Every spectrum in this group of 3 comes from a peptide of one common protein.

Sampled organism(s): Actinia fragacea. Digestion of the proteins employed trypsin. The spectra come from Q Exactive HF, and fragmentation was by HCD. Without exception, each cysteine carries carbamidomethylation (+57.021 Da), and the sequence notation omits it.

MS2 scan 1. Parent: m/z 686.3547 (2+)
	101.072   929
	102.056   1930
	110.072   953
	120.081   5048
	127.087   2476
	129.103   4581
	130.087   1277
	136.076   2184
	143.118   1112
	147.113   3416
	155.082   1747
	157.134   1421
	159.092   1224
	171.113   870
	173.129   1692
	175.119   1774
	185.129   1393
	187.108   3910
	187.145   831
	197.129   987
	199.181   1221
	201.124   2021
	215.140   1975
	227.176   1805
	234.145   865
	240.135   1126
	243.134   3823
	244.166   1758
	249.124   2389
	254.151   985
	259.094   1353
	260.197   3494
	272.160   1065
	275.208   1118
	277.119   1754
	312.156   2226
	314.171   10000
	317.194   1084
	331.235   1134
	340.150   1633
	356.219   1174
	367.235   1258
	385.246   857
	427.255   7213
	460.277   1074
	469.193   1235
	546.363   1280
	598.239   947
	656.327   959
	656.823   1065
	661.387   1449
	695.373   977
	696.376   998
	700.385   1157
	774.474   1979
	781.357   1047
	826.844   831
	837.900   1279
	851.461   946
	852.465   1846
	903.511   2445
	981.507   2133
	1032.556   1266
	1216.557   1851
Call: (pyro)-QDIEELDSALKK
Confidence: confident
Annotated peaks:
	101.072   929 "imm(Q)"
	102.056   1930 "imm(E)"
	110.072   953 "unassigned"
	120.081   5048 "unassigned"
	127.087   2476 "unassigned"
	129.103   4581 "y1-H2O"
	130.087   1277 "y1-NH3"
	136.076   2184 "unassigned"
	143.118   1112 "unassigned"
	147.113   3416 "y1"
	155.082   1747 "unassigned"
	157.134   1421 "unassigned"
	159.092   1224 "unassigned"
	171.113   870 "unassigned"
	173.129   1692 "unassigned"
	175.119   1774 "unassigned"
	185.129   1393 "unassigned"
	187.108   3910 "unassigned"
	187.145   831 "unassigned"
	197.129   987 "unassigned"
	199.181   1221 "unassigned"
	201.124   2021 "unassigned"
	215.140   1975 "unassigned"
	227.176   1805 "unassigned"
	234.145   865 "unassigned"
	240.135   1126 "unassigned"
	243.134   3823 "unassigned"
	244.166   1758 "unassigned"
	249.124   2389 "unassigned"
	254.151   985 "unassigned"
	259.094   1353 "unassigned"
	260.197   3494 "unassigned"
	272.160   1065 "unassigned"
	275.208   1118 "y2"
	277.119   1754 "unassigned"
	312.156   2226 "a3"
	314.171   10000 "unassigned"
	317.194   1084 "unassigned"
	331.235   1134 "unassigned"
	340.150   1633 "b3"
	356.219   1174 "unassigned"
	367.235   1258 "unassigned"
	385.246   857 "unassigned"
	427.255   7213 "unassigned"
	460.277   1074 "unassigned"
	469.193   1235 "b4"
	546.363   1280 "y5"
	598.239   947 "b5"
	656.327   959 "unassigned"
	656.823   1065 "unassigned"
	661.387   1449 "y6"
	695.373   977 "unassigned"
	696.376   998 "unassigned"
	700.385   1157 "unassigned"
	774.474   1979 "y7"
	781.357   1047 "unassigned"
	826.844   831 "unassigned"
	837.900   1279 "unassigned"
	851.461   946 "unassigned"
	852.465   1846 "unassigned"
	903.511   2445 "y8"
	981.507   2133 "unassigned"
	1032.556   1266 "y9"
	1216.557   1851 "unassigned"

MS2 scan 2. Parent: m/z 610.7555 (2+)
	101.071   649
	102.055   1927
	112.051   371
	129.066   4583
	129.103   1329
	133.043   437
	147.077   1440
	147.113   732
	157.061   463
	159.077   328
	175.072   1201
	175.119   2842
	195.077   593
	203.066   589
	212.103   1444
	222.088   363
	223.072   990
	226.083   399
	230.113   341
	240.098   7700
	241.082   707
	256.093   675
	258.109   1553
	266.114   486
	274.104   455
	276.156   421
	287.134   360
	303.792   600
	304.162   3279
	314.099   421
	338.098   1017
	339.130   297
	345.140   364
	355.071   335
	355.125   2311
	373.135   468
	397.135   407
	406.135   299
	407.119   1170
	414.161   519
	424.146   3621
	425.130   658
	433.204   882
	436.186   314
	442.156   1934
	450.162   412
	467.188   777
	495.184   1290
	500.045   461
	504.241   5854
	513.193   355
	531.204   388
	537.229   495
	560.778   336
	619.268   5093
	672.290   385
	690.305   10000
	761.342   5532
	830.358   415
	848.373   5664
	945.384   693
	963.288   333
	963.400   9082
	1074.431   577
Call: EQDSAADAEER
Confidence: confident
Annotated peaks:
	101.071   649 "imm(Q)"
	102.055   1927 "a1"
	112.051   371 "unassigned"
	129.066   4583 "unassigned"
	129.103   1329 "unassigned"
	133.043   437 "unassigned"
	147.077   1440 "unassigned"
	147.113   732 "unassigned"
	157.061   463 "unassigned"
	159.077   328 "int. SA"
	175.072   1201 "int. DS-CO"
	175.119   2842 "y1"
	195.077   593 "unassigned"
	203.066   589 "int. DS"
	212.103   1444 "unassigned"
	222.088   363 "unassigned"
	223.072   990 "unassigned"
	226.083   399 "unassigned"
	230.113   341 "a2"
	240.098   7700 "b2-H2O"
	241.082   707 "b2-NH3"
	256.093   675 "int. DSA-H2O"
	258.109   1553 "b2"
	266.114   486 "unassigned"
	274.104   455 "int. DSA"
	276.156   421 "unassigned"
	287.134   360 "y2-NH3"
	303.792   600 "unassigned"
	304.162   3279 "y2"
	314.099   421 "unassigned"
	338.098   1017 "unassigned"
	339.130   297 "unassigned"
	345.140   364 "a3"
	355.071   335 "unassigned"
	355.125   2311 "b3-H2O"
	373.135   468 "b3"
	397.135   407 "unassigned"
	406.135   299 "unassigned"
	407.119   1170 "unassigned"
	414.161   519 "unassigned"
	424.146   3621 "unassigned"
	425.130   658 "unassigned"
	433.204   882 "y3"
	436.186   314 "unassigned"
	442.156   1934 "b4-H2O"
	450.162   412 "unassigned"
	467.188   777 "unassigned"
	495.184   1290 "unassigned"
	500.045   461 "unassigned"
	504.241   5854 "y4"
	513.193   355 "b5-H2O"
	531.204   388 "b5"
	537.229   495 "y10-H2O^2"
	560.778   336 "unassigned"
	619.268   5093 "y5"
	672.290   385 "y6-H2O"
	690.305   10000 "y6"
	761.342   5532 "y7"
	830.358   415 "y8-H2O"
	848.373   5664 "y8"
	945.384   693 "y9-H2O"
	963.288   333 "unassigned"
	963.400   9082 "y9"
	1074.431   577 "y10-NH3"

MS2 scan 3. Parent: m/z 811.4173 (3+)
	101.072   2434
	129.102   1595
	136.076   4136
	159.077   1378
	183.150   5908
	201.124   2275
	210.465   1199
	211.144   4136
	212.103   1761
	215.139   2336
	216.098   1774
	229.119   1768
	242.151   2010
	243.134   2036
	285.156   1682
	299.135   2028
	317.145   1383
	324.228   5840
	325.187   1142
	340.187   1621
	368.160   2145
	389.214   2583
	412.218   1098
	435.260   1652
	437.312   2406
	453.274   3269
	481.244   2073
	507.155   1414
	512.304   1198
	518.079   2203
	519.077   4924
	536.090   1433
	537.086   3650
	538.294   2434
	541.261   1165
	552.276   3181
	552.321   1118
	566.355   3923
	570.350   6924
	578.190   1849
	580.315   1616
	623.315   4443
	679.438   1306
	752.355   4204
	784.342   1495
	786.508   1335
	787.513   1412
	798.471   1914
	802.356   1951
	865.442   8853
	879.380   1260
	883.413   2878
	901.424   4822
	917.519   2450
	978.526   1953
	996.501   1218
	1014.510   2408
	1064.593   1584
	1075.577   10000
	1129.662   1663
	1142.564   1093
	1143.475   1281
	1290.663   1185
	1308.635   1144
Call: TGGTLEDQVIQTNPILEAYGNAK
Confidence: confident
Annotated peaks:
	101.072   2434 "imm(Q)"
	129.102   1595 "y1-H2O"
	136.076   4136 "imm(Y)"
	159.077   1378 "b2"
	183.150   5908 "int. PI-CO"
	201.124   2275 "y2-NH3"
	210.465   1199 "unassigned"
	211.144   4136 "int. PI"
	212.103   1761 "int. NP"
	215.139   2336 "int. TL"
	216.098   1774 "b3"
	229.119   1768 "unassigned"
	242.151   2010 "int. IQ"
	243.134   2036 "int. LE"
	285.156   1682 "unassigned"
	299.135   2028 "b4-H2O"
	317.145   1383 "b4"
	324.228   5840 "int. PIL"
	325.187   1142 "int. NPI"
	340.187   1621 "unassigned"
	368.160   2145 "unassigned"
	389.214   2583 "y4"
	412.218   1098 "b5-H2O"
	435.260   1652 "unassigned"
	437.312   2406 "unassigned"
	453.274   3269 "int. PILE"
	481.244   2073 "unassigned"
	507.155   1414 "unassigned"
	512.304   1198 "unassigned"
	518.079   2203 "unassigned"
	519.077   4924 "unassigned"
	536.090   1433 "unassigned"
	537.086   3650 "unassigned"
	538.294   2434 "y10^2"
	541.261   1165 "b6-H2O"
	552.276   3181 "y5"
	552.321   1118 "unassigned"
	566.355   3923 "unassigned"
	570.350   6924 "unassigned"
	578.190   1849 "unassigned"
	580.315   1616 "unassigned"
	623.315   4443 "y6"
	679.438   1306 "unassigned"
	752.355   4204 "y7"
	784.342   1495 "b8-H2O"
	786.508   1335 "unassigned"
	787.513   1412 "unassigned"
	798.471   1914 "unassigned"
	802.356   1951 "b8"
	865.442   8853 "y8"
	879.380   1260 "unassigned"
	883.413   2878 "b9-H2O"
	901.424   4822 "b9"
	917.519   2450 "unassigned"
	978.526   1953 "y9"
	996.501   1218 "b10-H2O"
	1014.510   2408 "b10"
	1064.593   1584 "unassigned"
	1075.577   10000 "y10"
	1129.662   1663 "unassigned"
	1142.564   1093 "b11"
	1143.475   1281 "unassigned"
	1290.663   1185 "y12"
	1308.635   1144 "unassigned"

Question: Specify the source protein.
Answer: Myosin heavy chain, striated muscle-like isoform X1 (LOC116299520, A0A6P8IE54, Actinia tenebrosa).